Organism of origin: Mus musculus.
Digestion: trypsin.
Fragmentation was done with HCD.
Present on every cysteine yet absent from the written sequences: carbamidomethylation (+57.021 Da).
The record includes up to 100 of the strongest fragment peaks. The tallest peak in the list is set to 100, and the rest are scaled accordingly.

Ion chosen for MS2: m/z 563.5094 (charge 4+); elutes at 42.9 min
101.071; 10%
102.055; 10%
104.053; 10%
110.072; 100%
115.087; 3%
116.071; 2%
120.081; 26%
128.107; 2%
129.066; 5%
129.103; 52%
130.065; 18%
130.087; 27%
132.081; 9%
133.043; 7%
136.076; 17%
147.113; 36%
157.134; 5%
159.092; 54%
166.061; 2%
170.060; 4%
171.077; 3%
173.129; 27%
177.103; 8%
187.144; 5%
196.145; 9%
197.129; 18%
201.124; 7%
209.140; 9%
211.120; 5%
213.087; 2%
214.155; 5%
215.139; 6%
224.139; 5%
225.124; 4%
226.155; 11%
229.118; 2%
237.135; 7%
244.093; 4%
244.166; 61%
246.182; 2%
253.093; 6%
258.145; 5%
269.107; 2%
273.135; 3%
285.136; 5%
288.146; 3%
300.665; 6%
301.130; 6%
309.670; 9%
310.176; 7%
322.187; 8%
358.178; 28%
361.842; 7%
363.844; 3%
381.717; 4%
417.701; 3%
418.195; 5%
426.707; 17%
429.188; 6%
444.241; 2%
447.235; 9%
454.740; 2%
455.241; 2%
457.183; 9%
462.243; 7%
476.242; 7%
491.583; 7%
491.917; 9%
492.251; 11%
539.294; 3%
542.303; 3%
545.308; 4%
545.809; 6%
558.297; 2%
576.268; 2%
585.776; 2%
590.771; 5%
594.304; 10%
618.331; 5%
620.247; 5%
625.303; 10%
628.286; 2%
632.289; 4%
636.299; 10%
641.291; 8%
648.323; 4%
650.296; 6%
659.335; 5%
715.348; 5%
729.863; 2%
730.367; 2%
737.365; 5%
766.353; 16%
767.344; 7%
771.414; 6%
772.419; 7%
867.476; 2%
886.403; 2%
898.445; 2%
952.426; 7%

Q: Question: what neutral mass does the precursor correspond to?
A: It comes to 2250.008 Da, via (m/z − 1.00728) × 4.

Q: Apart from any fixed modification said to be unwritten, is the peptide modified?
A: Yes, the peptide bears deamidation on N6.

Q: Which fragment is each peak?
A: 147.113 y1+ +K | 310.176 y2+ +Y | 447.235 y3+ +H | 594.304 y4+ +F | 766.353 y6+ +GD | 952.426 y7+ +W | 300.665 b5++ | 715.348 b6+ +N(deam) | 358.178 b6++ | 426.707 b7++ +H | 476.242 b8++ +V | 650.296 b11++ +CST | 129.103 y1-H2O+ | 130.087 y1-NH3+ | 417.701 b7-H2O++ | 418.195 b7-NH3++ | 590.771 b10-H2O++ | 641.291 b11-H2O++ | 102.055 a1+ | 209.140 int. HV-CO | 237.135 int. HV | 253.093 int. N(deam)H | 273.135 int. HY-CO | 285.136 int. FH | 301.130 int. HY | 457.183 int. GDFH | 110.072 immonium H | 120.081 immonium F | 133.043 immonium C(cam) | 136.076 immonium Y | 159.092 immonium W

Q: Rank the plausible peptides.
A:
#1 EARSRN(deam)HVCSTWGDFHYK (prob. 0.98)

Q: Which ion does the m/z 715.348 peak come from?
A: What appears at m/z 715.348 is b6+, namely the first 6 residues (EARSRN), charge 1+.

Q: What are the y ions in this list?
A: y1, y2, y3, y4, y6 and y7.